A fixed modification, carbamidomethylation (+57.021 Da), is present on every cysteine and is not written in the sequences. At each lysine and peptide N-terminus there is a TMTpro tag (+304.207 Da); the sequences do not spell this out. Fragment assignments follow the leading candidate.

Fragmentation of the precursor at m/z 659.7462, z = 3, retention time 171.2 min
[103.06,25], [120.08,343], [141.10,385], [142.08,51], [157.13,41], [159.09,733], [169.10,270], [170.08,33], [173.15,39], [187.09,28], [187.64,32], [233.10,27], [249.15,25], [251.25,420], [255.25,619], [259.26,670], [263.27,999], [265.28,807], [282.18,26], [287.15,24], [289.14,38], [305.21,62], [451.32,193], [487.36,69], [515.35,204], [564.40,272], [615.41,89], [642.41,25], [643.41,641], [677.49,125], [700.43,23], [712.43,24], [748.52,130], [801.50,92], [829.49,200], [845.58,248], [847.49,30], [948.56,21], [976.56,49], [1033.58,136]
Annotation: 159.09 (immonium W), 643.41 (b3+), 141.10 (int PA-CO), 120.08 (immonium F), 564.40 (y2+), 169.10 (int PA), 845.58 (y5+), 515.35 (b2+), 829.49 (b4+), 451.32 (y1+), 1033.58 (b6+), 748.52 (y4+), 677.49 (y3+), 801.50 (a4+), 615.41 (a3+), 487.36 (a2+), 305.21 (intact tag), 976.56 (b5+), 948.56 (a5+)
Proposed peptides: {"PLQWFGVPAILK": "99%"}
Modifications: only the fixed ones
Chemical formula: C85[13C]14H155N17[15N]4O20
Monoisotopic mass: 1976.2108 Da
Precursor mass error: +3.0 ppm
Backbone bonds with an ion: 10 of 11
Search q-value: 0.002
Stretches of unproven order: P1-L2

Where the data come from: organism=Cricetulus griseus. Sample conditions: run type: fraction series; strain: CHO-K1 GS; material: cells; extract: tryptic peptides, high pH reversed-phase fraction; fraction: fraction 4. The proteins underwent trypsin digestion. The mass spectrometer was timsTOF Pro.